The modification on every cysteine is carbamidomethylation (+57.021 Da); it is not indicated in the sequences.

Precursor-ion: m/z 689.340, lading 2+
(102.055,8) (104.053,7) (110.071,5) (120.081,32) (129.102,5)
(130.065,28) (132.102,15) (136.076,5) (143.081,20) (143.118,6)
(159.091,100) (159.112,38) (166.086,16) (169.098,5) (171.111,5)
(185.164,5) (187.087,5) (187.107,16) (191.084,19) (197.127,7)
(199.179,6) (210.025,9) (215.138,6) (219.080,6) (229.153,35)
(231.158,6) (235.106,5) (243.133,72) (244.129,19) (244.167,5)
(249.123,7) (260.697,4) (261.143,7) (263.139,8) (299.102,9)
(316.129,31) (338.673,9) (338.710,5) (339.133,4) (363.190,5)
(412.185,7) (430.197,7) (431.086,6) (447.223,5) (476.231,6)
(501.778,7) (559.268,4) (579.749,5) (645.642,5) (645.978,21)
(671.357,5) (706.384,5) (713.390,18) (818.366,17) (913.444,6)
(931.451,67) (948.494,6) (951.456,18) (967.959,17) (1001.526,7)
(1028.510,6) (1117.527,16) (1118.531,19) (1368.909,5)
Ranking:
1. SMGGKEDLIWEL: moderate, 80%
Precursor neutral mass: 1376.665 Da
Fragment annotation:
imm E	102.055
imm M	104.053
y_1+	132.102
imm W	159.091
a_2+	191.084
b_2+	219.080
y_2-H2O+	243.133
y_2+	261.143
y_3+	447.223
b_10++	559.268
b_8+	818.366
b_9-H2O+	913.444
b_9+	931.451
b_10+	1117.527
b_10+ iso1	1118.531

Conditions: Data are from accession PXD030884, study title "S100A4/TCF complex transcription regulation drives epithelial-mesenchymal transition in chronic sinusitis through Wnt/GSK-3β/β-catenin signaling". The sample under study is from Homo sapiens. The sample: material: nasal mucosa tissue; clinical group: chronic rhinosinusitis. Enzymatic digestion was performed using trypsin. The measurements used Q Exactive HF as the mass spectrometer and HCD for fragmentation.